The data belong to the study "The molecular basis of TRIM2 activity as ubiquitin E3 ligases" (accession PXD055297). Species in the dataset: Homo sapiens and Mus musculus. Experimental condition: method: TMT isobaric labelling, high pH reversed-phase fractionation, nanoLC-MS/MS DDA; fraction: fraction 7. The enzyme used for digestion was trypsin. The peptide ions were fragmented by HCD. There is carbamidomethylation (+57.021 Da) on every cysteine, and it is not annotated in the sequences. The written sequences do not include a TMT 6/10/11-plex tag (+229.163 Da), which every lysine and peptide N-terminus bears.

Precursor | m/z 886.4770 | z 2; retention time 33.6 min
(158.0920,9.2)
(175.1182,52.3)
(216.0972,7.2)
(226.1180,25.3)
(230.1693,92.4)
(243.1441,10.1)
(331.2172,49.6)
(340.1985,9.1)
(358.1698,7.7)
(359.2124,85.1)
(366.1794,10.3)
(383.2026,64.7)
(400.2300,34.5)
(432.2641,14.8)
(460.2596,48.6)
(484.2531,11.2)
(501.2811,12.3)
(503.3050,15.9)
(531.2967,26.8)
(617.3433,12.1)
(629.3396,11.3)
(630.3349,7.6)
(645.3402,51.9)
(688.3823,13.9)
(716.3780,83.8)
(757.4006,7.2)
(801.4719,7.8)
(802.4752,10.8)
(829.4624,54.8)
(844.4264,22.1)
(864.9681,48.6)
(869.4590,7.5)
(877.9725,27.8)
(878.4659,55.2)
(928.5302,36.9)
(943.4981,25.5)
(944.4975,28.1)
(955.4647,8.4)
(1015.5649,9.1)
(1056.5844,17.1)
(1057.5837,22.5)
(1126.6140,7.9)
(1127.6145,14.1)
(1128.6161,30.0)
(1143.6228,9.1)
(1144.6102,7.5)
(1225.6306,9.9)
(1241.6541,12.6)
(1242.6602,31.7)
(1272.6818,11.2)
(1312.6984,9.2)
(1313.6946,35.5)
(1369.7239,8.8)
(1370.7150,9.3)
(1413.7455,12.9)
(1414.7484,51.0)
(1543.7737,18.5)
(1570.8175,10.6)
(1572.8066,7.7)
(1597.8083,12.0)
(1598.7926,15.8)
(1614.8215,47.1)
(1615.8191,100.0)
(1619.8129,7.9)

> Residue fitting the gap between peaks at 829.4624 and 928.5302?
Gap of 99.0678 observed, consistent with residue mass 99.0684 for valine (V).

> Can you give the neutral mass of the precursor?
1770.939 Da, which is the difference m/z − 1.00728 multiplied by 2.

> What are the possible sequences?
{"ETANAIVSQQTPQR": "99%"}

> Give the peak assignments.
158.0920 = y1-NH3, 175.1182 = y1, 216.0972 = SQ internal, 226.1180 = PQ internal, 230.1693 = cleaved tag, 331.2172 = a1, 358.1698 = QQT internal, 359.2124 = b1, 383.2026 = y3-NH3, 400.2300 = y3, 432.2641 = a2, 460.2596 = b2, 484.2531 = y4-NH3, 501.2811 = y4, 503.3050 = a3, 531.2967 = b3, 617.3433 = a4, 629.3396 = y5, 645.3402 = b4, 688.3823 = a5, 716.3780 = b5, 757.4006 = y6, 801.4719 = a6, 829.4624 = b6, 844.4264 = y7, 877.9725 = parent-NH3^2+, 928.5302 = b7, 943.4981 = y8, 944.4975 = y8 iso1, 1015.5649 = b8, 1056.5844 = y9, 1057.5837 = y9 iso1, 1127.6145 = y10, 1143.6228 = b9, 1241.6541 = y11, 1312.6984 = y12, 1413.7455 = y13

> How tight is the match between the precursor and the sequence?
-1.8 ppm, based on a calculated m/z of 886.4786.